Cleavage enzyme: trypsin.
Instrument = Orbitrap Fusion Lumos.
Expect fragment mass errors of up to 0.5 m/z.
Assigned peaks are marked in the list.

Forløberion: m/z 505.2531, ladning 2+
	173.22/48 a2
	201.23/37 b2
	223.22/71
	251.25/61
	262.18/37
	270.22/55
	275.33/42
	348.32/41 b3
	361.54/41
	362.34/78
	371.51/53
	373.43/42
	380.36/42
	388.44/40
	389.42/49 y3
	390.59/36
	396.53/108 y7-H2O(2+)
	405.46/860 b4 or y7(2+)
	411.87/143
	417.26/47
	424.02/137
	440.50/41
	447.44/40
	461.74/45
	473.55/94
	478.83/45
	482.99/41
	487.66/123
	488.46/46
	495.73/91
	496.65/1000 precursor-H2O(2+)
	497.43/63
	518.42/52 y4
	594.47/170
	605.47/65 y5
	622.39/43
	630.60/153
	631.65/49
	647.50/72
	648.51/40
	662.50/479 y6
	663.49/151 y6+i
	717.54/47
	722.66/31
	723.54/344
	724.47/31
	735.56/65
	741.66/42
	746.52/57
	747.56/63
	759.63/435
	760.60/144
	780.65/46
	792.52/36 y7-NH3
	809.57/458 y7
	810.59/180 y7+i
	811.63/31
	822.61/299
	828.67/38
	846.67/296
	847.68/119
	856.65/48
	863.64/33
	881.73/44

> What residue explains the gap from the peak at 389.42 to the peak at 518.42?
The gap equals 129.00 and corresponds to glutamate (E), which has a residue mass of 129.04.

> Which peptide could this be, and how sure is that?
SLM(ox)GSETLR
Chance of being right: 99%

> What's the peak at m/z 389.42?
Peak at m/z 389.42, assigned y3: the last 3 residues (TLR), charge 1+.